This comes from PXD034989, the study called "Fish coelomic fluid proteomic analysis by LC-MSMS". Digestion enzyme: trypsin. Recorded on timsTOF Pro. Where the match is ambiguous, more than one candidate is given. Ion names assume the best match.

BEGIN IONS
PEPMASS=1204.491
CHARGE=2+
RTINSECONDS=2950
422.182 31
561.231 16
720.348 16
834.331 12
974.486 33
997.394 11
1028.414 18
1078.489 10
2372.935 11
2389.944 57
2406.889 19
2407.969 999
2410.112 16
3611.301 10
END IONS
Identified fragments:
422.182: y3 +SC[Carbamidomethyl]R
720.348: y6 +NAI
561.231: b5
834.331: b8 +GSE
997.394: b9 +Y
2407.969: precursor
Candidate: AC[Carbamidomethyl]TLDGSEYNSMC[Carbamidomethyl]QANAISC[Carbamidomethyl]R (strong)
Modifications: carbamidomethylation on C2, carbamidomethylation on C13 and carbamidomethylation on C20
Chemical formula: C93H150N30O37S4
Calculated mass: 2406.9661 Da
Share of listed intensity explained: 86%
Cleavages seen: 5 of 20
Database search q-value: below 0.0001
Measured neutral mass: 2406.967 Da